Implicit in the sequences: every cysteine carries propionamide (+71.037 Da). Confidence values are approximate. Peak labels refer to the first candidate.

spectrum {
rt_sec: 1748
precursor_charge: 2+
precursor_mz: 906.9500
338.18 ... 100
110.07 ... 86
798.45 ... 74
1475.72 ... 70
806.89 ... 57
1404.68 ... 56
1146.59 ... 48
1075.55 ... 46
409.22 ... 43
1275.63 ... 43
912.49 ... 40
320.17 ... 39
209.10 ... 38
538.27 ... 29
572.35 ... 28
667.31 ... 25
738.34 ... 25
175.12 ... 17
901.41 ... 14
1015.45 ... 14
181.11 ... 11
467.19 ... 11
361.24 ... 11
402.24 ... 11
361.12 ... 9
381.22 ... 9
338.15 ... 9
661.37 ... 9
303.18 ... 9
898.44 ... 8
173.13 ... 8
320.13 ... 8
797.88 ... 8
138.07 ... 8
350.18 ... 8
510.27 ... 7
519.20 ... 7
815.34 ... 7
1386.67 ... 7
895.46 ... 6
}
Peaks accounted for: [(338.18, "b3"), (110.07, "imm. H"), (798.45, "y7"), (1475.72, "y13"), (806.89, "y14^2"), (1404.68, "y12"), (1146.59, "y10"), (1075.55, "y9"), (409.22, "b4"), (1275.63, "y11"), (912.49, "y8"), (320.17, "b3-18"), (209.10, "internal HA"), (538.27, "b5"), (572.35, "y5"), (667.31, "b6"), (738.34, "b7"), (175.12, "y1"), (901.41, "b8"), (1015.45, "b9"), (181.11, "internal HA-28"), (467.19, "internal HAEE"), (402.24, "y3"), (381.22, "a4"), (338.15, "internal HAE"), (303.18, "y2"), (898.44, "p-17^2"), (173.13, "a2"), (320.13, "internal HAE-18"), (797.88, "y14-18^2"), (510.27, "a5"), (1386.67, "y12-18"), (895.46, "y8-17")]
Plausible peptides:
- SLHAEEAYNPEGLVQR (secure)
Mods: none
Calculated mass: 1811.8802 Da
Intensity explained: 95%
Backbone bonds with an ion: 12 of 15
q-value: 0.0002

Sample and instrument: Enzymatic digestion was performed using trypsin. MS used: Q Exactive.